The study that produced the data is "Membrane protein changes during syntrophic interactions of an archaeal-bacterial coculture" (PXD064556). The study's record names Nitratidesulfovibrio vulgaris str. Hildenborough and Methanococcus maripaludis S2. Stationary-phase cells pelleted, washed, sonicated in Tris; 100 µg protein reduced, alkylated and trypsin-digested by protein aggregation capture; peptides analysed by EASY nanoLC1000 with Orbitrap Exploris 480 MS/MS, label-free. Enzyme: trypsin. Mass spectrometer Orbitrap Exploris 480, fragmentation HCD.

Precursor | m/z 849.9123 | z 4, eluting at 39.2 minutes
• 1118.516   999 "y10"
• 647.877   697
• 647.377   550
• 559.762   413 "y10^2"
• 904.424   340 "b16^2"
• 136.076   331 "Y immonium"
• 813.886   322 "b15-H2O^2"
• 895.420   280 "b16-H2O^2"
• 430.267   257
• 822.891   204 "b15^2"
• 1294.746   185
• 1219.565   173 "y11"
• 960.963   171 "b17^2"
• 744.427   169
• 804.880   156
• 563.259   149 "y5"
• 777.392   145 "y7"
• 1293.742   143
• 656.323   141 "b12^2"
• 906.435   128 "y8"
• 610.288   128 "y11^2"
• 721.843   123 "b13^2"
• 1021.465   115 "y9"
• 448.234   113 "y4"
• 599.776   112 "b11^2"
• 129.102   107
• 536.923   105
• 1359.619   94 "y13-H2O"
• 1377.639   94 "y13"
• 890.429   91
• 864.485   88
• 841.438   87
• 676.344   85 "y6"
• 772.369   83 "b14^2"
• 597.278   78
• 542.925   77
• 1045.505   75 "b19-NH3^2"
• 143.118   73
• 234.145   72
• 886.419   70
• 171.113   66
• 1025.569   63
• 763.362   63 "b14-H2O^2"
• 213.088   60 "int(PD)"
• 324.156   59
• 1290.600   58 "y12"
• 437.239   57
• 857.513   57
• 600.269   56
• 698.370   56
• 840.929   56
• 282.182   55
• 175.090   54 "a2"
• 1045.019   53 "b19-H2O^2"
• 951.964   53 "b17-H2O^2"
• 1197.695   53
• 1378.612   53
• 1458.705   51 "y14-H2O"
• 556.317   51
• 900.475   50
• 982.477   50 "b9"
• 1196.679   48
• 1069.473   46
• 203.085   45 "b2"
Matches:
- AMAQDKHSISEIMTTYIVSATPDETIDMAAR: 0.99
Mods: none
Molecular formula: C143H234N38O51S3
Precursor error: +4.5 ppm
Matched intensity: 58%
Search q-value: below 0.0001
Source protein: CBS domain-containing protein (MMP1359, Q6LXJ1)
Species: Methanococcus maripaludis
Looks chimeric with: AVSALNPTSIAVEPPELIGSGIPVSK, charge 3, m/z 849.48; its peaks: b2 = 171.113, y2 = 234.145, y4 = 430.267, y8 = 744.427, b9 = 841.438, y9 = 857.513, b11 = 1025.569, y13 = 1293.742